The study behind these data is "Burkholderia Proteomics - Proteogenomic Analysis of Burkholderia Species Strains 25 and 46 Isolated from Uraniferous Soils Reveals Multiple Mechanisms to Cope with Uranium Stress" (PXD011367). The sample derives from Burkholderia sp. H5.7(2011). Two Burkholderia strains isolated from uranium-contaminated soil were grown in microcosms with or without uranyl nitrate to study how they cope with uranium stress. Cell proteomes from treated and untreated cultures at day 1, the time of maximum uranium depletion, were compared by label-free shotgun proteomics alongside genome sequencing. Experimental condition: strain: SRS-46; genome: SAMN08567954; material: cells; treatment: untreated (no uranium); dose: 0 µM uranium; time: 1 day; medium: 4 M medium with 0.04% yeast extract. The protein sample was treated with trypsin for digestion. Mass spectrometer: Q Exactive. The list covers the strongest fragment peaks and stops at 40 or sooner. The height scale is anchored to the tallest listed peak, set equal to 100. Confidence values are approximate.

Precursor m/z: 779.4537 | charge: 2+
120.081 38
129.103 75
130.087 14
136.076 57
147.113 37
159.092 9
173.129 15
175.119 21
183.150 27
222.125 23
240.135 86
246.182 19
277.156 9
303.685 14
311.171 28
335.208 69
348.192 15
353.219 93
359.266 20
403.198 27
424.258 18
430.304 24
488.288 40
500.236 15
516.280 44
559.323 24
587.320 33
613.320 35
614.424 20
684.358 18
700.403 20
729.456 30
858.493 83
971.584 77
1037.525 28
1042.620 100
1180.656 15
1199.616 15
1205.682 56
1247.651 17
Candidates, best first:
1) [Gln->pyro-Glu]-QKLYAIEDALALVK (almost certain)
Modified residues: cyclisation to pyroglutamate on the N-terminus | Calculated mass: 1556.8814 Da | Observed mass: 1556.893 Da
Peak labels: 147.113 -> y1, 246.182 -> y2, 359.266 -> y3, 430.304 -> y4, 614.424 -> y6, 729.456 -> y7, 858.493 -> y8, 971.584 -> y9, 1042.620 -> y10, 1205.682 -> y11, 240.135 -> b2, 353.219 -> b3, 516.280 -> b4, 587.320 -> b5, 700.403 -> b6, 129.103 -> y1-H2O, 130.087 -> y1-NH3, 222.125 -> b2-H2O, 335.208 -> b3-H2O, 488.288 -> a4, 559.323 -> a5, 277.156 -> internal LY, 348.192 -> internal LYA, 136.076 -> immonium Y